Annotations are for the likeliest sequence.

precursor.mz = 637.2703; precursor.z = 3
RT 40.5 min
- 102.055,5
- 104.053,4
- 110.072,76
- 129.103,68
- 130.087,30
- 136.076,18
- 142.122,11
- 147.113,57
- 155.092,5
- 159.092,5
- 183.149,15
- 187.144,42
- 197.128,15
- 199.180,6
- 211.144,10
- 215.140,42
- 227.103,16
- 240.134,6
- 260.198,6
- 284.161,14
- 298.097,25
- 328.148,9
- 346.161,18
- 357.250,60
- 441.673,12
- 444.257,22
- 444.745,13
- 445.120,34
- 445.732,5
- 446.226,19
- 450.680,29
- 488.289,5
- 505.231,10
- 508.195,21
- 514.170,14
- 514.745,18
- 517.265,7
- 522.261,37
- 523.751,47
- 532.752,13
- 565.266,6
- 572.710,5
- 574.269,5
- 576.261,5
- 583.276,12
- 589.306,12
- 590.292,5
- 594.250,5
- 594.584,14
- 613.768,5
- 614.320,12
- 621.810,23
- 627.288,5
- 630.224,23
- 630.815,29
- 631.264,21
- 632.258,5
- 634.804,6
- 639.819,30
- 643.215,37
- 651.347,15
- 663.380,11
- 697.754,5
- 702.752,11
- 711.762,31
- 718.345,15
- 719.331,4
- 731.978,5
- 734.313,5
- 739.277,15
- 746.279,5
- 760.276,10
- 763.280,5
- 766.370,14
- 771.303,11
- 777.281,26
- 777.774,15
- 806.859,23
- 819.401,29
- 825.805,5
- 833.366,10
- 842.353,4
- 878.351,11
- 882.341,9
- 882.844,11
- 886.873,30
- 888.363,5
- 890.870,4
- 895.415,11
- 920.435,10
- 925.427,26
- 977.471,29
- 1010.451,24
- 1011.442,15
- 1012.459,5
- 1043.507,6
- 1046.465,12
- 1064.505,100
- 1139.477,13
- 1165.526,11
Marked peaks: y1+ +K at 147.113; y2+ +I at 260.198; y3+ +P at 357.250; y4+ +M at 488.289; y5+ +Y at 651.347; y6+ +D at 766.370; y7+ +E at 895.415; y8+ +D at 1010.451; y9+ +E at 1139.477; y13++ at 806.859; y14++ +C[Carbamidomethyl] at 886.873; b2+ +HC[Carbamidomethyl] at 298.097; b4+ +SE at 514.170; b5+ +E at 643.215; b6+ +K at 771.303; b7++ +E at 450.680; b8++ +D at 508.195; b9++ +E at 572.710; b10++ +D at 630.224; b11++ +Y at 711.762; b12++ +M at 777.281; b13++ +P at 825.805; b14++ +I at 882.341; y1-H2O+ at 129.103; y1-NH3+ at 130.087; y14-NH3++ at 878.351; b7-H2O++ at 441.673; b11-H2O++ at 702.752; precursor-H2O+++ at 631.264; E immonium at 102.055; M immonium at 104.053; H immonium at 110.072; Y immonium at 136.076; b14++ M+1 at 882.844
Call: HC[Carbamidomethyl]SEEKEDEDYMPIK
Reliability: secure, 99%
Mods: carbamidomethylation on C2
Calculated mass: 1908.7870 Da
Bonds covered: 13 of 14
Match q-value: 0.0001
Protein: Peptidyl-prolyl cis-trans isomerase (Ppil4, D4AEG3)
Position in protein: 391-405
Species: Rattus norvegicus

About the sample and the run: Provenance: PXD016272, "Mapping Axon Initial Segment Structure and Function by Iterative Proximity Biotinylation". The sample analysed here came from Rattus norvegicus. Sample details: strain: Sprague-Dawley; material: primary hippocampal neurons; extract: streptavidin pull-down of biotinylated proteins. enzyme=trypsin. The peptide ions were fragmented by HCD.